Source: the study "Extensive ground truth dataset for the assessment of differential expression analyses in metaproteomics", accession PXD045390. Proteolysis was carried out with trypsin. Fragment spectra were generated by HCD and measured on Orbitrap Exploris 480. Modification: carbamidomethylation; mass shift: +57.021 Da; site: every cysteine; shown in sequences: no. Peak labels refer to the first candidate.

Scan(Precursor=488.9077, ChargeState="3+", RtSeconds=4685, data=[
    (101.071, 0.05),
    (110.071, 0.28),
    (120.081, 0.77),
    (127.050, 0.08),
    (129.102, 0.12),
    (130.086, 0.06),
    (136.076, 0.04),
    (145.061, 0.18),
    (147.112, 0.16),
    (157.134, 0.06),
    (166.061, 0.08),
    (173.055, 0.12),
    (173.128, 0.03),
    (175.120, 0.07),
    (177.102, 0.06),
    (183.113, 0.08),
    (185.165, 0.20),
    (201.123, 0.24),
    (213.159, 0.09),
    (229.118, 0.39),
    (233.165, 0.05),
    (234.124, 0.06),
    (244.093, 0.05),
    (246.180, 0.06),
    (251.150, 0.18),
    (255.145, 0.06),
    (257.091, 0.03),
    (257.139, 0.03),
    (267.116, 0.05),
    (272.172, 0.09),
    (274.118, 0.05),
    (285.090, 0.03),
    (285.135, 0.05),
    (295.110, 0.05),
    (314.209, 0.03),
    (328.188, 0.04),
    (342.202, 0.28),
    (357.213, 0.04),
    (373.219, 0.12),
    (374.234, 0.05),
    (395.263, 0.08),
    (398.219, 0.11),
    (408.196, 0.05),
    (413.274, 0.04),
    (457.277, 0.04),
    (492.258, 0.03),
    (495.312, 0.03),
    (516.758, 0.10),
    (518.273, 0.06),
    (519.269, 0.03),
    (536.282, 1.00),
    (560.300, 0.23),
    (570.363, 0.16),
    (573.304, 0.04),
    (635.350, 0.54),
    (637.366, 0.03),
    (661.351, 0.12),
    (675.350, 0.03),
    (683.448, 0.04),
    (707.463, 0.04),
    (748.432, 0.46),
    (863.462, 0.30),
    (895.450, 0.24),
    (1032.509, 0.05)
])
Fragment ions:
147.112 → y1 +K
246.180 → y2 +V
374.234 → y3 +Q
560.300 → y5 +AD
661.351 → y6 +T
895.450 → y8 +FS
1032.509 → y9 +H
516.758 → y9(2+)
573.304 → y10(2+) +I
675.350 → y12(2+) +GF
173.055 → b2 +DG
129.102 → y1-H2O
130.086 → y1-NH3
357.213 → y3-NH3
145.061 → a2
398.219 → FIH internal
101.071 → imm(Q)
110.071 → imm(H)
120.081 → imm(F)
Possible sequences: {"DGFIHFSTADQVK": "very high, 99%"}
Modifications: none; Chemical formula: C66H97N17O21; Share of listed intensity explained: 33%; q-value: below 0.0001; Measured neutral mass: 1463.701 Da; Order not shown by the fragments: F6-S7, A9-D10